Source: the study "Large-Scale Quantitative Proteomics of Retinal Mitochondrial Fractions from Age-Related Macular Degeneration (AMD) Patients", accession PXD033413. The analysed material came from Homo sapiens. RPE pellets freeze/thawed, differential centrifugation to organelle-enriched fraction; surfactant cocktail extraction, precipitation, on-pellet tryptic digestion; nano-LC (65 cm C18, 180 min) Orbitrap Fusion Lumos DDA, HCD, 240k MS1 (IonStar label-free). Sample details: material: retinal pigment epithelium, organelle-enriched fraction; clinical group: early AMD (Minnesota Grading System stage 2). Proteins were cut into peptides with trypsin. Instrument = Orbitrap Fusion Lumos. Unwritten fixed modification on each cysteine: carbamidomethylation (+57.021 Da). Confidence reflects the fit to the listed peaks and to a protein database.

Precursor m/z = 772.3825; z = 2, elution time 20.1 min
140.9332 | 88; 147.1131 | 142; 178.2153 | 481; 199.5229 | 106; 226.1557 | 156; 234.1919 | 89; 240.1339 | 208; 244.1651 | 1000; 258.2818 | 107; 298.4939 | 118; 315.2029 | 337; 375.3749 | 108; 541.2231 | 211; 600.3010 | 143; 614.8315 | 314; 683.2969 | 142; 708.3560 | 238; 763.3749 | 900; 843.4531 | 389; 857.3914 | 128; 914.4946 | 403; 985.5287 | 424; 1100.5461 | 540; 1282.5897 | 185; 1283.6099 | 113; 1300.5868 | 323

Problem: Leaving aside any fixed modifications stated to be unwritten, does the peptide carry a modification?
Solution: Negative.

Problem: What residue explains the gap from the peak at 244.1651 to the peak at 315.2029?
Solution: The step is 71.0378; alanine (A) has residue mass 71.0371 and matches it.

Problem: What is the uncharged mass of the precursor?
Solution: Neutral mass: 1542.750 Da; formula: (m/z − 1.00728) × 2.

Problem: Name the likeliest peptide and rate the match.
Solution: EGEKDAAAAKEEAPK (prob. 99%)

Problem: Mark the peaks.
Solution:
y2: 244.1651
prec-H2O^2: 763.3749
y11: 1100.5461
y10: 985.5287
y9: 914.4946
y8: 843.4531
y3: 315.2029
b13: 1300.5868
y12^2: 614.8315
b5-H2O: 541.2231
b13-H2O: 1282.5897
y2-H2O: 226.1557
y1: 147.1131
b7-H2O: 683.2969

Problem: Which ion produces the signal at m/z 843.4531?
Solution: The ion y8 accounts for m/z 843.4531: the last 8 residues (AAKEEAPK), charge 1+.

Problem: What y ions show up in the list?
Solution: y1, y2, y3, y8, y9, y10, y11 and y12.

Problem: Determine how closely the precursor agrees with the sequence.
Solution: The mass error is -1.4 ppm, as the calculated m/z is 772.3836.

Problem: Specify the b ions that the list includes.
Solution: b13.